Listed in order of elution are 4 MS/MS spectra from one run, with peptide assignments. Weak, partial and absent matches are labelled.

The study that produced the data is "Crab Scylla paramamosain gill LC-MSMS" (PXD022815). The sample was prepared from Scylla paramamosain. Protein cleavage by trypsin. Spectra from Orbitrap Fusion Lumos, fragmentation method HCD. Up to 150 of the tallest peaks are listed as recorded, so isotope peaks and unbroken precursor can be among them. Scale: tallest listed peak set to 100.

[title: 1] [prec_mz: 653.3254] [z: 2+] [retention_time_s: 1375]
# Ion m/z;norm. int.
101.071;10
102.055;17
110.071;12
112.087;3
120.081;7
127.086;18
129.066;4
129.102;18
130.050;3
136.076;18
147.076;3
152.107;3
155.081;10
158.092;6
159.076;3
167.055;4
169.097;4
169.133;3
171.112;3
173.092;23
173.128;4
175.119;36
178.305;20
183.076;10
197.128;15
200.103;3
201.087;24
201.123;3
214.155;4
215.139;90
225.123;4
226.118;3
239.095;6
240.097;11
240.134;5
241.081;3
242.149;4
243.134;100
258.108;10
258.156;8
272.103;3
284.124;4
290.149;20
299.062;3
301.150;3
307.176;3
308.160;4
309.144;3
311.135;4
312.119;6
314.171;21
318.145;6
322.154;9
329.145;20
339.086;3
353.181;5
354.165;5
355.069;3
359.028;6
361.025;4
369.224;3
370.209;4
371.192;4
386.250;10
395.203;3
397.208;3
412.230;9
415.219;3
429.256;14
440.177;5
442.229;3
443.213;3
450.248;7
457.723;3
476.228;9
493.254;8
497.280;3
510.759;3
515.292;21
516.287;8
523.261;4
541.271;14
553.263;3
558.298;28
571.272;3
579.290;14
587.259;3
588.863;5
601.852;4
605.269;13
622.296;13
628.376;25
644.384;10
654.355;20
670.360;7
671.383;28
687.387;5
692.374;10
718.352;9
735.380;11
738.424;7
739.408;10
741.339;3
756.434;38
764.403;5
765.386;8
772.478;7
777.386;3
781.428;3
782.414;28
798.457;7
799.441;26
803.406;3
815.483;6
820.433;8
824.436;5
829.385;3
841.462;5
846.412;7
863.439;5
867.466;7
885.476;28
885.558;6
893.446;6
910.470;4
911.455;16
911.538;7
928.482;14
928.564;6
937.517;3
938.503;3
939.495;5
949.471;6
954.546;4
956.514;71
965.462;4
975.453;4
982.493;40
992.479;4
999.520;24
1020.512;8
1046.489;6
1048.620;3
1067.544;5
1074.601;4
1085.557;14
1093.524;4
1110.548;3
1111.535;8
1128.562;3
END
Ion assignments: 175.119 y1 +R, 322.154 y2 +M[Oxidation], 493.254 y3 +K[Carbamyl], 622.296 y4 +E, 735.380 y5 +L, 863.439 y6 +Q, 992.479 y7 +E, 243.134 b2 +LE, 314.171 b3 +A, 443.213 b4 +E, 571.272 b5 +Q, 158.092 y1-NH3, 258.156 y2-CH4SO, 429.256 y3-CH4SO, 476.228 y3-NH3, 558.298 y4-CH4SO, 605.269 y4-NH3, 671.383 y5-CH4SO, 718.352 y5-NH3, 799.441 y6-CH4SO, 846.412 y6-NH3, 928.482 y7-CH4SO, 975.453 y7-NH3, 999.520 y8-CH4SO, 1046.489 y8-NH3, 523.261 y8-H2O++, 1128.562 y9-CH4SO, 225.123 b2-H2O, 553.263 b5-H2O, 215.139 a2, 415.219 a4, 311.135 internal AEQ-H2O, 329.145 internal AEQ, 353.181 internal EQL-H2O, 371.192 internal EQL, 442.229 internal AEQL, 101.071 Q immonium, 102.055 E immonium, 112.087 R-NH3 immonium
Best hit: LEAEQLEK[Carbamyl]M[Oxidation]R
Conf.: 90%
Other possibilities: none
Theoretical neutral mass: 1304.6395 Da
Mass error: -2.5 ppm
Cleavages seen: 8 of 9
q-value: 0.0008
Protein's organism: Scylla paramamosain

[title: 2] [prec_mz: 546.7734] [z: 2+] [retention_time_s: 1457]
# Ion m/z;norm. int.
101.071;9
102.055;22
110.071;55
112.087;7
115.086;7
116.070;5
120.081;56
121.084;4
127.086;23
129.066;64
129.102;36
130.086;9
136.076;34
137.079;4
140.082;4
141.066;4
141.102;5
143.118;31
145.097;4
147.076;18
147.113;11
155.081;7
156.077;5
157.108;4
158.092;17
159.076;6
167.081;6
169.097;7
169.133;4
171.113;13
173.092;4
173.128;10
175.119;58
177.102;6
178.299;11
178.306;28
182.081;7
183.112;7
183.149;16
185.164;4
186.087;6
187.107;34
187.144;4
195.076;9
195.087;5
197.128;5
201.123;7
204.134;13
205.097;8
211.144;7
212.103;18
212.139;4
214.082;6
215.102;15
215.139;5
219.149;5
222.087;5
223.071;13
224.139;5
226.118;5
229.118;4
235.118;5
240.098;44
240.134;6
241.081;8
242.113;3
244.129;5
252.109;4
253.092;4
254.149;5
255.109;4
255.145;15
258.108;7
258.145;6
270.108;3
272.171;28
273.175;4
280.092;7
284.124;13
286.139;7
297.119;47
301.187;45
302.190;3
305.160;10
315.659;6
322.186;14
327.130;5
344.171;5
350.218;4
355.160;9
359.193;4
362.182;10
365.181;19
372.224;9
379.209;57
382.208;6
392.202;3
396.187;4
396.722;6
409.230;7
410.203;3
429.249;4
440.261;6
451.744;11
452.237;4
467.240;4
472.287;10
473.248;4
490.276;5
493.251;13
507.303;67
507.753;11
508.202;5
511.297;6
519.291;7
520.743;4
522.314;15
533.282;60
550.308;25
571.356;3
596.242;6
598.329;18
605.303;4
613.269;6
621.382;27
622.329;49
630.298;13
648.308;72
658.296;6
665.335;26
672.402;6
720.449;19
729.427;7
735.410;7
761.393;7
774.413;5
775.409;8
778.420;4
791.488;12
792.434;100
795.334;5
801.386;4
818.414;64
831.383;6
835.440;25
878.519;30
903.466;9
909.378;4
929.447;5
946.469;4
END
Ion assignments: 175.119 y1 +R, 322.186 y2 +F, 379.209 y3 +G, 550.308 y4 +K[Carbamyl], 665.335 y5 +D, 778.420 y6 +L, 835.440 y7 +G, 258.108 b2 +EQ, 157.108 y1-H2O, 158.092 y1-NH3, 305.160 y2-NH3, 362.182 y3-NH3, 533.282 y4-NH3, 648.308 y5-NH3, 761.393 y6-NH3, 818.414 y7-NH3, 946.469 y8-NH3, 473.248 y8-H2O++, 240.098 b2-H2O, 241.081 b2-NH3, 297.119 b3-H2O, 410.203 b4-H2O, 102.055 a1, 286.139 internal GLD, 101.071 Q immonium, 112.087 R-NH3 immonium, 120.081 F immonium, 121.084 F immonium isotope
Best hit: EQGLDK[Carbamyl]GFR
Conf.: 90%
Other possibilities: none
Theoretical neutral mass: 1091.5360 Da
Mass error: -3.4 ppm
Cleavages seen: 7 of 8
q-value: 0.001
Protein's organism: Scylla paramamosain

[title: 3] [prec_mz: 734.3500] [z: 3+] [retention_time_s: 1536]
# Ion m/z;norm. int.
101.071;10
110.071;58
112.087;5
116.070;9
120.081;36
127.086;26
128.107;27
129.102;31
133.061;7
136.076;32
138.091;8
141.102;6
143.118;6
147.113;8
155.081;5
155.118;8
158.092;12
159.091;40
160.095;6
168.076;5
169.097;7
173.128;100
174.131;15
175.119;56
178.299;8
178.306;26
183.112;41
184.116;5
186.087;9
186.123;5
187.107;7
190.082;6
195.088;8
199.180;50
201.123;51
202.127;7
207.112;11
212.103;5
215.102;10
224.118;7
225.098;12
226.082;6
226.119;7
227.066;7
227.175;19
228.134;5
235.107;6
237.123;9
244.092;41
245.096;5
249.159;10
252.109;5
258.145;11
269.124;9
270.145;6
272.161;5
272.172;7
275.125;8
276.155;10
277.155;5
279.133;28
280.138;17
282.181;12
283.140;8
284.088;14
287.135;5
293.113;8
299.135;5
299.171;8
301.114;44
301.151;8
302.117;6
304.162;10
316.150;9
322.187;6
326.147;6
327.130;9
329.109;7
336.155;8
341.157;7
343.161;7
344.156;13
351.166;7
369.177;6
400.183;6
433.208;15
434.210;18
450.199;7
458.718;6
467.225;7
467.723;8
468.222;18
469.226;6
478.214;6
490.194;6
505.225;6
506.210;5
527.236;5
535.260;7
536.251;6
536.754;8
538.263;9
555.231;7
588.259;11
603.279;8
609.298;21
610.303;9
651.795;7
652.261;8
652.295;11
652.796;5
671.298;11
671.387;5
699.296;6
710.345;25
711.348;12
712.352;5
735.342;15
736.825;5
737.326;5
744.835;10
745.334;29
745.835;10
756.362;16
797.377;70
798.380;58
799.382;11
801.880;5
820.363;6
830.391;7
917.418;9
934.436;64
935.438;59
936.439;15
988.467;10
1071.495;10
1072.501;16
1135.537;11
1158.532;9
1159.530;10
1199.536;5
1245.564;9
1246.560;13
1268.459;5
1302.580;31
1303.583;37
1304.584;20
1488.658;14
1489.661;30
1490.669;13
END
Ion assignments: 175.119 y1 +R, 304.162 y2 +E, 467.225 y3 +Y, 538.263 y4 +A, 609.298 y5 +A, 710.345 y6 +T, 797.377 y7 +S, 934.436 y8 +H, 467.723 y8++, 1071.495 y9 +H, 536.251 y9++, 1158.532 y10 +S, 1245.564 y11 +S, 1302.580 y12 +G, 651.795 y12++, 1488.658 y13 +W, 744.835 y13++, 201.123 b2 +VT, 158.092 y1-NH3, 287.135 y2-NH3, 450.199 y3-NH3, 917.418 y8-NH3, 458.718 y8-H2O++, 183.112 b2-H2O, 282.181 b3-H2O, 173.128 a2, 186.087 internal QG, 187.107 internal VD-CO, 207.112 internal AY-CO, 215.102 internal VD, 225.098 internal SH, 235.107 internal AY, 244.092 internal DQ, 275.125 internal HH, 293.113 internal YE, 299.171 internal QGI, 301.114 internal DQG, 316.150 internal TVD, 326.147 internal HST, 343.161 internal VDQ, 400.183 internal VDQG, 101.071 Q immonium, 110.071 H immonium, 112.087 R-NH3 immonium, 136.076 Y immonium, 159.091 W immonium, 160.095 W immonium isotope, 174.131 a2 isotope, 184.116 b2-H2O isotope, 202.127 b2 isotope, 245.096 internal DQ isotope, 302.117 internal DQG isotope, 536.754 y9++ isotope, 610.303 y5 isotope, 652.295 y12++ isotope, 652.796 y12++ 2nd isotope, 711.348 y6 isotope, 712.352 y6 2nd isotope, 798.380 y7 isotope, 799.382 y7 2nd isotope, 935.438 y8 isotope, 936.439 y8 2nd isotope, 1159.530 y10 isotope, 1246.560 y11 isotope, 1303.583 y12 isotope, 1304.584 y12 2nd isotope
Best hit: VTVDQGIWGSSHHSTAAYER
Conf.: 99%
Other possibilities: none
Theoretical neutral mass: 2200.0297 Da
Mass error: -0.7 ppm
Cleavages seen: 14 of 19
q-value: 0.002
Protein's organism: Scylla paramamosain
Cleavage: one end was not made by the enzyme

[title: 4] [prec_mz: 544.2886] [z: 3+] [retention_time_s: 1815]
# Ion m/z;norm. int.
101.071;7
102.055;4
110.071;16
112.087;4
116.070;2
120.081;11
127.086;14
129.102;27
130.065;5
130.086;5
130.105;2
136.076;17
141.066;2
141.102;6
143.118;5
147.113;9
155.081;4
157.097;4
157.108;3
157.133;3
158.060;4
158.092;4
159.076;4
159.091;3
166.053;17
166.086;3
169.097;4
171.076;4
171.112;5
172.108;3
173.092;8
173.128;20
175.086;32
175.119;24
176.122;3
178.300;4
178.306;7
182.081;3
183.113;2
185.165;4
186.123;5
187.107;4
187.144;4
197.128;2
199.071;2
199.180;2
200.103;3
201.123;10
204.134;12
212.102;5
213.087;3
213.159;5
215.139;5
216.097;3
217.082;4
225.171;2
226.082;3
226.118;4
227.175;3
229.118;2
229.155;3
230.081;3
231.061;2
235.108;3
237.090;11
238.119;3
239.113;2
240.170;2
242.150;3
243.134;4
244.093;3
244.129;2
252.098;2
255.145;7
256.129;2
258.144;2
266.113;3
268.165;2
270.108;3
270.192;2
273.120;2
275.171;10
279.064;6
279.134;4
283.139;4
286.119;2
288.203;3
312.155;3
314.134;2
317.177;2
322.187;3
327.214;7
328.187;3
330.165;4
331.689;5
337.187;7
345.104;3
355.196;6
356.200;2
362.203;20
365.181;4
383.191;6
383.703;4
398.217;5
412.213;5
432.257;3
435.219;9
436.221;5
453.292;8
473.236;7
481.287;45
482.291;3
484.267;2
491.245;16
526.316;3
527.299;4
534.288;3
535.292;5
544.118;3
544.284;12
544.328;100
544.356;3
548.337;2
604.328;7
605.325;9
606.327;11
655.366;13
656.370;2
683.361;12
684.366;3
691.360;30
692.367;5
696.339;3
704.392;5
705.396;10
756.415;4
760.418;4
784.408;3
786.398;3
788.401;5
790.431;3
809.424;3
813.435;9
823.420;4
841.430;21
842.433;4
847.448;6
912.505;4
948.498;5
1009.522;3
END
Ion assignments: 147.113 y1 +K, 204.134 y2 +G, 275.171 y3 +A, 362.203 y4 +S, 491.245 y5 +E, 604.328 y6 +I, 691.360 y7 +S, 790.431 y8 +V, 847.448 y9 +G, 948.498 y10 +T, 270.192 b2 +RL, 327.214 b3 +G, 481.287 b5 +PG, 683.361 b6 +W[Oxidation], 784.408 b7 +T, 841.430 b8 +G, 129.102 y1-H2O, 130.086 y1-NH3, 186.123 y2-H2O, 187.107 y2-NH3, 258.144 y3-NH3, 173.092 y4-NH3++, 473.236 y5-H2O, 127.086 b2-NH3++, 383.703 b7-H2O++, 823.420 b8-H2O, 412.213 b8-H2O++, 1009.522 b10-H2O, 453.292 a5, 655.366 a6, 756.415 a7, 813.435 a8, 212.102 internal GPG, 216.097 internal SAG, 226.118 internal GVS-H2O, 244.129 internal GVS, 268.165 internal LGP, 312.155 internal SIE-H2O, 330.165 internal SIE, 102.055 E immonium, 112.087 R-NH3 immonium, 159.091 W immonium, 130.105 y1-H2O isotope, 482.291 b5 isotope, 656.370 a6 isotope, 684.366 b6 isotope, 692.367 y7 isotope, 842.433 b8 isotope
Best hit: RLGPGW[Oxidation]TGVSIESAGK
Conf.: 60%
Other possibilities: RLGP[Oxidation]GWTGVSIESAGK (10%)